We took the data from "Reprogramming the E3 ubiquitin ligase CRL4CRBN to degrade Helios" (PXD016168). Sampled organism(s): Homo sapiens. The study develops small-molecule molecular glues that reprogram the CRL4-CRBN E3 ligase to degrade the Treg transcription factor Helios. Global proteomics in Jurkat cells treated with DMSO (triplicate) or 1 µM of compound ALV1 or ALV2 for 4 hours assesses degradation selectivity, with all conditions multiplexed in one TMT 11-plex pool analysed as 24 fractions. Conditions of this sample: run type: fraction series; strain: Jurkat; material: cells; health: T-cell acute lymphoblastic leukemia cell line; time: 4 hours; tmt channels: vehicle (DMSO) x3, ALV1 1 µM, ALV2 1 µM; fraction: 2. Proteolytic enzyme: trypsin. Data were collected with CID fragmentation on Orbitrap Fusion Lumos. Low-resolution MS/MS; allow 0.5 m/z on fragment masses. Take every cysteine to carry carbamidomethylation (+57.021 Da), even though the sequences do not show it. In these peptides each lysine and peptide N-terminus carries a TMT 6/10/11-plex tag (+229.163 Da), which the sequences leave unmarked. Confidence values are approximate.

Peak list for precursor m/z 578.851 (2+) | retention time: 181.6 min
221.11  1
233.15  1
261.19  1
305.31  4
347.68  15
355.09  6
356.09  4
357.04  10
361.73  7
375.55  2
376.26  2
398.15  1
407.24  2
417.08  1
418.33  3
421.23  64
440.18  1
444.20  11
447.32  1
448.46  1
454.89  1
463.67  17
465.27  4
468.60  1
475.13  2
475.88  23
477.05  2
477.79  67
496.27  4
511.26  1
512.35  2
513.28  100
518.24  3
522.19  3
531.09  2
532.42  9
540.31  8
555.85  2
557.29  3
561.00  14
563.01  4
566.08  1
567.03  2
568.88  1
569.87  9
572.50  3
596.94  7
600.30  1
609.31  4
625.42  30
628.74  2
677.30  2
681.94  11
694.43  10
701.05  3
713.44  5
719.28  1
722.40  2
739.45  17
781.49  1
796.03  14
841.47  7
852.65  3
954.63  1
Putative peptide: VDLHFIAL
Confidence: 99%
Molecular formula: C53[13C]4H90N11[15N]O13; Calculated monoisotopic mass: 1155.6855 Da; Explained intensity: 55%; Bond coverage: 6 of 7; Protein match: Ubiquitin carboxyl-terminal hydrolase isozyme L3 (UCHL3, P15374); Neutral mass: 1155.687 Da; Cleavage: one end was not made by the enzyme
Assigned peaks: y6 at 713.44, b2 at 444.20, b3 at 557.29, b4 at 694.43, b4++ at 347.68, b5 at 841.47, b5++ at 421.23, b6++ at 477.79, b7++ at 513.28, b3-NH3 at 540.31, p-H2O++ at 569.87